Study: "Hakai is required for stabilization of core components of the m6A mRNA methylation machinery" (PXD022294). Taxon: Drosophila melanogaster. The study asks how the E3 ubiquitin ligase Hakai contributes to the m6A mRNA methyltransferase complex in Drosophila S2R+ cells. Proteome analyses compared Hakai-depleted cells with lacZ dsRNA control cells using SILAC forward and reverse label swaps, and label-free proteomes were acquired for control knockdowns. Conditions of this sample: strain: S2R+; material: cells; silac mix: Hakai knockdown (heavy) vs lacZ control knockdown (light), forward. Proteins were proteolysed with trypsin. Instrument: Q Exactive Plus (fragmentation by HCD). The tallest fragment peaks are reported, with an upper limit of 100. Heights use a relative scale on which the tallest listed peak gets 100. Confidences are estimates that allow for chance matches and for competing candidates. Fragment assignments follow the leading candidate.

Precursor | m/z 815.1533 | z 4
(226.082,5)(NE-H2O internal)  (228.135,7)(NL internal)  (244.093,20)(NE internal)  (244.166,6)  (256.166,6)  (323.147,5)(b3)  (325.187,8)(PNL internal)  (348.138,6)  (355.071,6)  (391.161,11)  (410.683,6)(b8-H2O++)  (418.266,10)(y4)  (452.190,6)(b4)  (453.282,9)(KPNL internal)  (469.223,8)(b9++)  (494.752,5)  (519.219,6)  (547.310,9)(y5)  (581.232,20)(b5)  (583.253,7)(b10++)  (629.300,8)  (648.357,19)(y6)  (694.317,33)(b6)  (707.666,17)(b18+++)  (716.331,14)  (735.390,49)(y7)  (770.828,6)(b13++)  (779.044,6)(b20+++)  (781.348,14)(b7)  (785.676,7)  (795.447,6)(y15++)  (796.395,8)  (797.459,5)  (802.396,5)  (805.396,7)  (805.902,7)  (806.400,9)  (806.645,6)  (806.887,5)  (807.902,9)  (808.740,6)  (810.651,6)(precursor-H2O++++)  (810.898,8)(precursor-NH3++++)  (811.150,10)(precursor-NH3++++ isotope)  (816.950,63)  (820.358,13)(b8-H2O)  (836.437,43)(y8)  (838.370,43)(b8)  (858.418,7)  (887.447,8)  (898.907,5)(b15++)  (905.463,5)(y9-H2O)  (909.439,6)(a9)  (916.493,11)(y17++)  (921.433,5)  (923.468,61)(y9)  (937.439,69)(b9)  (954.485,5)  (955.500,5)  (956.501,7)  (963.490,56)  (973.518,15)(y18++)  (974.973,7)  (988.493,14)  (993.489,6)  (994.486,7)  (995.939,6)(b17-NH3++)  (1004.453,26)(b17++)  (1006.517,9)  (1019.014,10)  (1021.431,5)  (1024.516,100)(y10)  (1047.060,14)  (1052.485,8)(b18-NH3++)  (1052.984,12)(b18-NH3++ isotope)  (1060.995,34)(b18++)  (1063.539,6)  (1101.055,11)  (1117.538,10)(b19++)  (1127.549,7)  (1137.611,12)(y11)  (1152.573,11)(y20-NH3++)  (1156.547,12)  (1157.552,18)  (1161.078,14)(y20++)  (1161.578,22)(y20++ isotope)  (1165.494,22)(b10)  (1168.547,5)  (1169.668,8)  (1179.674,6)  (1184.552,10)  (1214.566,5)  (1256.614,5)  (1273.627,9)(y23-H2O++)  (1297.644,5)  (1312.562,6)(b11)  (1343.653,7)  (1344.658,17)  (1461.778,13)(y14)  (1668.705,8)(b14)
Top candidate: AHNEEISGVC(nem)FNNQKPNLLTSTSTEGTLK
Estimated confidence: confident, 99%
Chemical formula: C138H221N39O50S
Monoisotopic mass: 3256.5670 Da
Mass error: +5.2 ppm
Explained intensity: 64%
Bonds covered: 22 of 28
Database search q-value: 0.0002
Protein's organism: Drosophila melanogaster
Order not fixed by the main ion series: A1-N3, P16-N17, G26-K29